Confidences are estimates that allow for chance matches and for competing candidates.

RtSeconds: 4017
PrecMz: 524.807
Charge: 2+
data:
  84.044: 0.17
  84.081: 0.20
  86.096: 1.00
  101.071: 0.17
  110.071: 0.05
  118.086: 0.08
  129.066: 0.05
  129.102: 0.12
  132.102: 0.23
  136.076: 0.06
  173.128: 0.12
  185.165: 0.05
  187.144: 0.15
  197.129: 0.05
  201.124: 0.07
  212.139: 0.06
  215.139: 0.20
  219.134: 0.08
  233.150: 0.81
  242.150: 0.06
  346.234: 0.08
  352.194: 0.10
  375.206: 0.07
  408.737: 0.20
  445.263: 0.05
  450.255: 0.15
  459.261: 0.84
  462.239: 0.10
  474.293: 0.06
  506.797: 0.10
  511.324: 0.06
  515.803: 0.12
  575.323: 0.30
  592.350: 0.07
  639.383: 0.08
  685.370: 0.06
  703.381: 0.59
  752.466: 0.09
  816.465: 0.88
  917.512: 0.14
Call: KM[Oxidation]VSIQITL (prob. 99%)
Mods: oxidation on M2
Formula: C46H85N11O14S
Intensity explained: 89%
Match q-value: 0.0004
Protein: AP-3 complex subunit beta-1 (AP3B1, O00203)
Location: 898-906
Organism: Homo sapiens
Neutral mass: 1047.599 Da
Stretches of unproven order: K1-V3
Marked peaks: 84.044 (Imm-Q-NH3) | 84.081 (Imm-K-NH3) | 86.096 (Imm-L/I) | 101.071 (Imm-Q) | 132.102 (y1+) | 173.128 (internal SI-CO) | 201.124 (internal SI) | 212.139 (b2-CH4SO+) | 215.139 (y2-H2O+) | 233.150 (y2+) | 242.150 (internal IQ) | 346.234 (y3+) | 352.194 (b6++) | 375.206 (b3+) | 408.737 (b7++) | 450.255 (b8-H2O++) | 459.261 (b8++) | 462.239 (b4+) | 474.293 (y4+) | 511.324 (b5-CH4SO+) | 515.803 (p-H2O++) | 575.323 (b5+) | 639.383 (b6-CH4SO+) | 685.370 (b6-H2O+) | 703.381 (b6+) | 752.466 (b7-CH4SO+) | 816.465 (b7+) | 917.512 (b8+)

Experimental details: Sample species: Homo sapiens. Recorded for this sample: run type: fraction series; strain: SK-N-MC expressing HLA-A*02:01; material: cells; health: Ewing sarcoma; treatment: interferon gamma; dose: 100 IU/mL; time: 24 h; extract: HLA class I peptides (bb7.2 immunoprecipitation); fraction: 8. No enzymatic digestion preceded the measurement of these peptides. MS instrument: Orbitrap Fusion | fragmentation: HCD.